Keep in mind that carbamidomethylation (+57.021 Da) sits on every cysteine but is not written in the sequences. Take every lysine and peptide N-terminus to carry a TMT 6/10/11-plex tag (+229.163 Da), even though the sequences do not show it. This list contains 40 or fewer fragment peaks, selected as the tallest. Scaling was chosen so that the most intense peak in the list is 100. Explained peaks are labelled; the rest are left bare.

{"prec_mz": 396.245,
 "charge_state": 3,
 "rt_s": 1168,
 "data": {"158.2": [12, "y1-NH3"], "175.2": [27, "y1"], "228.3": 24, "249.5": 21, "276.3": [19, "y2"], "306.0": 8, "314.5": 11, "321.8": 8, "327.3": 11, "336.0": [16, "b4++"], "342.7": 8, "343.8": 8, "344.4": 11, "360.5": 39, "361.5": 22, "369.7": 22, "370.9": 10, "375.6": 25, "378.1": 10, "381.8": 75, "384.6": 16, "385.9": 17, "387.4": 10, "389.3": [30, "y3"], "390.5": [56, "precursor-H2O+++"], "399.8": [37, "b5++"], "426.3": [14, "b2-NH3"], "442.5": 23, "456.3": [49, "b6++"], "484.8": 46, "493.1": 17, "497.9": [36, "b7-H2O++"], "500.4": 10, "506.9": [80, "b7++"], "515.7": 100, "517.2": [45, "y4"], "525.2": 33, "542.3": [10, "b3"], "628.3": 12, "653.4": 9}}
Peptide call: RGVQQLTR - almost certain
Formula: C47[13C]4H92N17[15N]O14 | Monoisotopic mass: 1185.7145 Da | Cleavages seen: 5 of 7 | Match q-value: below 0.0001 | Source protein: SCY1-like protein 2 (Scyl2, Q8CFE4) | Taxon: Mus musculus | Precursor neutral mass: 1185.713 Da | Order not fixed by the main ion series: R1-V3

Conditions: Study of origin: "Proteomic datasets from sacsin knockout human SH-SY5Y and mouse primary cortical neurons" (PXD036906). Sample organism: Mus musculus. For digestion, trypsin was used. The experiment used CID for fragmentation. Fragment masses are of low resolution, good to about 0.5 m/z.